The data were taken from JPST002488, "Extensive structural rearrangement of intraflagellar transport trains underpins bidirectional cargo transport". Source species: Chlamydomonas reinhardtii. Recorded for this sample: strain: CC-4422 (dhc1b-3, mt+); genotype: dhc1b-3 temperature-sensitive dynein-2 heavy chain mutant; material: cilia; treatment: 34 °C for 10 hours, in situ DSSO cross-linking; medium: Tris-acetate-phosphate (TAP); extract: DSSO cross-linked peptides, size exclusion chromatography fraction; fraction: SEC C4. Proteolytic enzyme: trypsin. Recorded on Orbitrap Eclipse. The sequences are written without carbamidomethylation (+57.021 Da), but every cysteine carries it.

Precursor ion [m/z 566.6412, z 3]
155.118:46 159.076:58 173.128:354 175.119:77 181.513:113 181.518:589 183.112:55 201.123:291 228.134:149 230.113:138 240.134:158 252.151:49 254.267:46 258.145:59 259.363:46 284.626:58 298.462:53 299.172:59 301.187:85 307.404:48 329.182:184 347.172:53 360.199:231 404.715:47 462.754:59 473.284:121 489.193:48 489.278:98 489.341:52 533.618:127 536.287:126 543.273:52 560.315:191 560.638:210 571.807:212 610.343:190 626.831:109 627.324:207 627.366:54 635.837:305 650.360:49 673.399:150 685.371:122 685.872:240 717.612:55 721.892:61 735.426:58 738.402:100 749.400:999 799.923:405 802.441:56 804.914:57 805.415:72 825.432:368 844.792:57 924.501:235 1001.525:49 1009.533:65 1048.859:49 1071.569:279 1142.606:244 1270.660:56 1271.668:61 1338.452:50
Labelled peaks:
175.119 → y(1)
360.199 → y(3)
473.284 → y(4)
610.343 → y(5)
738.402 → y(6)
825.432 → y(7)
924.501 → y(8)
462.754 → y(8)++
1071.569 → y(9)
536.287 → y(9)++
1142.606 → y(10)
571.807 → y(10)++
1270.660 → y(11)
635.837 → y(11)++
685.371 → y(12)++
749.400 → y(14)++
799.923 → y(15)++
533.618 → y(15)+++
201.123 → b(2)
258.145 → b(3)
329.182 → b(4)
626.831 → y(11)-H2O++
627.324 → y(11)-NH3++
183.112 → b(2)-H2O
240.134 → b(3)-H2O
173.128 → a(2)
301.187 → a(4)
560.638 → precursor-H2O+++
159.076 → int(TG)
228.134 → int(VQ)
230.113 → int(TGA)
299.172 → int(AVQ)
347.172 → int(QAF)
1271.668 → y(11) iso1
First choice: VTGAVQAFVSQHLGQR (99%)
Molecular formula: C74H120N24O22
Calculated mass: 1696.9009 Da
Mass error: +0.5 ppm
Intensity explained: 71%
Backbone bonds with an ion: 14 of 15